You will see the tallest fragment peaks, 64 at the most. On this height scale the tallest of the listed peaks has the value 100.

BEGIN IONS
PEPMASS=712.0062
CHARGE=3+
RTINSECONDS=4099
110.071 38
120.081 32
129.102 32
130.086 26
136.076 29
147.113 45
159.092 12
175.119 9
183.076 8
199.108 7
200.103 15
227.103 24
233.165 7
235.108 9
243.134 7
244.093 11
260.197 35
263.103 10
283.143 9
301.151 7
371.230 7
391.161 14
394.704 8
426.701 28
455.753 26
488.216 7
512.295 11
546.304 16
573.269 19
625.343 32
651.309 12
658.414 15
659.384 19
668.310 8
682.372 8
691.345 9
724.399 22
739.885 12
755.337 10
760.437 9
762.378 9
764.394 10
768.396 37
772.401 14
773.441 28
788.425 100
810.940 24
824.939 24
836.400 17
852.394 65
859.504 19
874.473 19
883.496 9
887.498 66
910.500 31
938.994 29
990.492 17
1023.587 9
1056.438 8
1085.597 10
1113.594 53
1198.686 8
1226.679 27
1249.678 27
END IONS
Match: AQTMAYFDQLIPSGM[+15.9949]VM[+15.9949]AK
Confidence: highly likely, 90%
Modified residues: oxidation on M15 and oxidation on M17 | Formula: C93H148N22O29S3 | Theoretical neutral mass: 2132.9945 Da | Mass error: +1.1 ppm | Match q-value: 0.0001 | Protein match: 2-hydroxyacyl-CoA dehydratase (GQ588_12615, A0A857DJ96) | Residues: 3-21 | Protein's organism: Dehalobacter restrictus
Marked peaks:
y1: 147.113
y6: 668.310
y7: 755.337
y8: 852.394
y8++: 426.701
b2: 200.103
b3: 301.151
b9: 1056.438
y1-H2O: 129.102
y1-NH3: 130.086
y7-CH4SO: 691.345
y8-CH4SO++: 394.704
b2-NH3: 183.076
b3-H2O: 283.143
int. FDQ: 391.161
int. PSGM[+15.9949]V: 488.216
Imm-F: 120.081
Imm-Y: 136.076
Probably mixed in: RLFELEVPEIHDGIVEIK (3+, m/z 712.73): y2 260.197, b4 546.304, y6 658.414, b5 659.384, y7 773.441, b6 788.425, b7 887.498, y8 910.500, y9 1023.587, b9 1113.594, b10 1226.679, y11 1249.678

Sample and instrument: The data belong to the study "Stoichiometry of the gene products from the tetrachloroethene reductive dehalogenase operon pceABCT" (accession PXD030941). The sample comes from Dehalobacter restrictus. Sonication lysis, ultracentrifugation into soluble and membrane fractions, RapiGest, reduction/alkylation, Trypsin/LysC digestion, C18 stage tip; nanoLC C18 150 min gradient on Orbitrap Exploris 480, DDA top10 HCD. Digestion enzyme: trypsin. Fragmentation: HCD; instrument: Orbitrap Exploris 480.